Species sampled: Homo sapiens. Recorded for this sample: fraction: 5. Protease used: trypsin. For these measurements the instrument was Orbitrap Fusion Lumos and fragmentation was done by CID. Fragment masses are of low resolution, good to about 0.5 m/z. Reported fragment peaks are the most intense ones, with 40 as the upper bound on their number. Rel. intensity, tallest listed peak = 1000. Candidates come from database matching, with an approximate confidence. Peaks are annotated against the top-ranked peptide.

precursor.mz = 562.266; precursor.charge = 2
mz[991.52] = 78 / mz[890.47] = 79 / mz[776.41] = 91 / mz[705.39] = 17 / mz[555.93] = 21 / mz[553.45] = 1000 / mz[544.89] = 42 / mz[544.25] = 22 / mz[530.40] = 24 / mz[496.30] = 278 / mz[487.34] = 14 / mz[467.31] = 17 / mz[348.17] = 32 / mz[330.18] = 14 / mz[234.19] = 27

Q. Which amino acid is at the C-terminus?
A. Asparagine (N).

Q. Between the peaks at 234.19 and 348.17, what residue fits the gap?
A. Measured gap 113.98 versus residue mass 114.04: a match to asparagine (N).

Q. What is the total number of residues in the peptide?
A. The peptide is 8 residues long.

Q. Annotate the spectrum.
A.
234.19,y_2 +TN
348.17,y_3 +N
705.39,b_4
776.41,b_5 +A
890.47,b_6 +N
991.52,b_7 +T
330.18,y_3-18
553.45,p-18^2

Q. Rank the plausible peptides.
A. (tmt)-VDC(cam)TANTN 99%

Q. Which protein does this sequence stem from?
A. Protein disulfide-isomerase A3 (PDIA3, P30101), residues 83 to 90.

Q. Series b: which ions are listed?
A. b4, b5, b6 and b7.